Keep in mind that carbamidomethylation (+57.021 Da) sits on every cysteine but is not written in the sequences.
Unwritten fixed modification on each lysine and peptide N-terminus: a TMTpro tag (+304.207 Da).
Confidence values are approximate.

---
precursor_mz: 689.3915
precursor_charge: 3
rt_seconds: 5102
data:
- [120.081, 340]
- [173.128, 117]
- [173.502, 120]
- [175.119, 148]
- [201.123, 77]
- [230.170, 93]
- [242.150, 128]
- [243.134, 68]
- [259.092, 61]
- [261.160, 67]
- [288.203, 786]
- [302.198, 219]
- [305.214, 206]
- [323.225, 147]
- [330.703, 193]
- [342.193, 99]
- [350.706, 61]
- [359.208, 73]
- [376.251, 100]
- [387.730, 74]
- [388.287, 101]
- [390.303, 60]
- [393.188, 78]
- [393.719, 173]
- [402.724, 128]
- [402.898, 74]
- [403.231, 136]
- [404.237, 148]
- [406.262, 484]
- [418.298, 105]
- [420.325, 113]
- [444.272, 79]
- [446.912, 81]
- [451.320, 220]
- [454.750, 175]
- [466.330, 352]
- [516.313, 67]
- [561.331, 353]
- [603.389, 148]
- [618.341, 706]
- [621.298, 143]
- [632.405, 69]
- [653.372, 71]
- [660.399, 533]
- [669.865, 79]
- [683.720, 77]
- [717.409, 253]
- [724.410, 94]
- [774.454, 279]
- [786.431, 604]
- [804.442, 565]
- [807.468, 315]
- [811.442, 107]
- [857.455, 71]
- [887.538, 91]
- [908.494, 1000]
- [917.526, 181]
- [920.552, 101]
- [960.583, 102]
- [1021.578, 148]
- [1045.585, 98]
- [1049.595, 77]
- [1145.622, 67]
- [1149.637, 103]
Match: TPDVSIQLPSAHLDLR, probability 0.99
Modified residues: only the fixed ones
Formula: C85[13C]7H153N23[15N]2O28
Error: +1.7 ppm
Measured neutral mass: 2065.153 Da
Order not fixed by the main ion series: P2-D3
Peak identities: internal-SI-CO 173.128, y1 175.119, internal-SI 201.123, internal-IQ 242.150, y2 288.203, tag ion 305.214, internal-PSAH 393.188, y3 403.231, b1 406.262, y8 2+ 454.750, y4 516.313, b3 618.341, internal-PSAHLD 621.298, y5 653.372, prec-NH3 3+ 683.720, b4 717.409, y6 724.410, b5-H2O 786.431, b5 804.442, y7 811.442, y8 908.494, b6 917.526, y9 1021.578, b7 1045.585, y10 1149.637

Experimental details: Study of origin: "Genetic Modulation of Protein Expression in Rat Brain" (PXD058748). The sample was obtained from Rattus norvegicus. Protease used: trypsin. Peptides were fragmented with HCD and the spectra were recorded on Orbitrap Fusion.